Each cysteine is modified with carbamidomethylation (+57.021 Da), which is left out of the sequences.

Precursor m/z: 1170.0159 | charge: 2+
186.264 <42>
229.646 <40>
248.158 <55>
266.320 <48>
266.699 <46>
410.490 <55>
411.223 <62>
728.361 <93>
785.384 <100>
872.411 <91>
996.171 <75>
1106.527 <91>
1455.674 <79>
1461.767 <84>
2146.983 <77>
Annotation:
y2 248.158
y3 411.223
y6 728.361
y7 785.384
y8 872.411
y10 1106.527
Sequence: APNGSDSQQGYQSFSGPGYYTK - 0.90
Monoisotopic mass: 2338.0138 Da | Matched intensity: 47% | Bonds covered: 6 of 21 | Order taken from the database: A1-Q12, S13-F14, P17-Y19, T21-K22

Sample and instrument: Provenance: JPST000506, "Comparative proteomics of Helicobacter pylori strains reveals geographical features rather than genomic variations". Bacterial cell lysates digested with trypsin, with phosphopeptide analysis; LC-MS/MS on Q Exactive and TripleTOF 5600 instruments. Conditions of this sample: organism: Helicobacter pylori. The protein sample was treated with trypsin for digestion.